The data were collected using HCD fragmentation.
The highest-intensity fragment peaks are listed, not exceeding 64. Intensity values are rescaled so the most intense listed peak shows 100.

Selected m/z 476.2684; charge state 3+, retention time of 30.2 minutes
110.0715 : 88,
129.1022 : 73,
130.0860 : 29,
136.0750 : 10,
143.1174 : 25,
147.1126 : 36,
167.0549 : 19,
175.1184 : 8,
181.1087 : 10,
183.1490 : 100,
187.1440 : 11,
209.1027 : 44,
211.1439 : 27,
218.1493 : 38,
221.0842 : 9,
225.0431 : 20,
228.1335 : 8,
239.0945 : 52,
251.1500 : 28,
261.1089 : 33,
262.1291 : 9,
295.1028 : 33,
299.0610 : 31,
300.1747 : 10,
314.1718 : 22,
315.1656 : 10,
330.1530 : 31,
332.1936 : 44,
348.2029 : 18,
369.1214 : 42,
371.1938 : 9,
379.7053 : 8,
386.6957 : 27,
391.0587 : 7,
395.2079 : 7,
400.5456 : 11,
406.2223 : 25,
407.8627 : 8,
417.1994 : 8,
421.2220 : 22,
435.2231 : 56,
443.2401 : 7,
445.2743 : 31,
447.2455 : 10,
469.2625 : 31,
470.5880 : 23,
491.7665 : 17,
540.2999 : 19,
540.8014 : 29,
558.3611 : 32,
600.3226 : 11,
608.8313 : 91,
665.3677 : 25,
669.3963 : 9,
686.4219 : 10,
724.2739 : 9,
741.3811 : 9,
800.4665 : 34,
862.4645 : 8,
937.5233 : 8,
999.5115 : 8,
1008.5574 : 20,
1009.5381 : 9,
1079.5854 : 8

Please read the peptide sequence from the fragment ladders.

Precursor m/z = 476.2684, charge = 3+, neutral mass = 1425.783 Da.

y ions: C-terminus first, starting mass water plus a proton (19.018):
y1 147.1126: +128.0948 = K
y2 218.1493: +71.0367 = A
y3 332.1936: +114.0443 = N
y4 445.2743: +113.0807 = L/I
y5 558.3611: +113.0868 = L/I
y6 686.4219: +128.0608 = Q
y7 800.4665: +114.0446 = N
y8 937.5233: +137.0568 = H
y9 1008.5574: +71.0341 = A
y10 1079.5854: +71.0280 = A
Difference between MH+ and the last y ion: 347.21 = an unassigned stretch

b fragments, read from the N-terminus, starting with one proton (1.007):
b2 211.1439: +210.1366 = possibly L/I + P
b3 348.2029: +137.0590 = H
b 741.3811: +393.1782 = an unassigned stretch

These singly charged ions give only part of the sequence: [210.1366 Da]HAAHNQLLNAK. Leu and Ile weigh the same, so both are written L.

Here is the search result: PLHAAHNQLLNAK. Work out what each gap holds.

PL weighs 210.137, for the gap of 210.1366.
Total: 1425.784 Da calculated, 1425.783 Da from the precursor.

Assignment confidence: very strong, 99%
Identified fragments: immonium H (110.07); y1-18 (129.10); y1-17 (130.09); y1 (147.11); internal-HA-28 (181.11); a2 (183.15); internal-HA (209.10); b2 (211.14); y2 (218.15); internal-LN (228.13); internal-LH (251.15); b6^2 (314.17); y3-17 (315.17); y3 (332.19); b3 (348.20); b7^2 (371.19); y11^3 (406.22); internal-HAAH (417.20); b8^2 (435.22); y4 (445.27); y8^2 (469.26); prec-17^3 (470.59); b9^2 (491.77); y10^2 (540.30); y5 (558.36); y11-17^2 (600.32); y11^2 (608.83); y12^2 (665.37); y6-17 (669.40); y6 (686.42); b7 (741.38); y7 (800.47); y8 (937.52); y9 (1008.56); y10 (1079.59)